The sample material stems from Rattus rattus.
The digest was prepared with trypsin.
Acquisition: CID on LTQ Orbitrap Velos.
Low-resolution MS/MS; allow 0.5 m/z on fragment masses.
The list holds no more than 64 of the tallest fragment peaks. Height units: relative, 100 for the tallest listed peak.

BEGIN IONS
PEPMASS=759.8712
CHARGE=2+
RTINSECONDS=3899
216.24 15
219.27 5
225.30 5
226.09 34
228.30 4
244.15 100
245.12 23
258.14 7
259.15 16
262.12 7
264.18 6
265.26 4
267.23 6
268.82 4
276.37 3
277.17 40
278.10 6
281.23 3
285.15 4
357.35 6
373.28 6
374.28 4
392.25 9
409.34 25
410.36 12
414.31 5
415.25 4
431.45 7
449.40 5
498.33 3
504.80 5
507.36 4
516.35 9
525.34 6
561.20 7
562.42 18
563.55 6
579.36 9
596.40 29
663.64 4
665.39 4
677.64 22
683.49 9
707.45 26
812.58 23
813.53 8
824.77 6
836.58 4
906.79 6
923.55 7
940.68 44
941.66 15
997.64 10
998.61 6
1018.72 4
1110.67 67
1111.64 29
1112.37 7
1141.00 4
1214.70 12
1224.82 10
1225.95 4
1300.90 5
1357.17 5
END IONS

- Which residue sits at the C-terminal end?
  F = phenylalanine.

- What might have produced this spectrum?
  (+304.21)-GSFSEQGINEF 99%

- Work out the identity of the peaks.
  y3 = 409.34, y5 = 579.36, y6 = 707.45, y7 = 836.58, b2 = 449.40, b3 = 596.40, b4 = 683.49, b5 = 812.58, b6 = 940.68, b7 = 997.64, b8 = 1110.67, b9 = 1224.82, y2-H2O = 277.17, y3-NH3 = 392.25, y5-NH3 = 562.42, b2-H2O = 431.45, b4-H2O = 665.39, y5-NH3 13C = 563.55, b5 13C = 813.53, b6 13C = 941.66, b7 13C = 998.61, b8 13C = 1111.64, b9 13C = 1225.95

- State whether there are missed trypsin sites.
  No, none.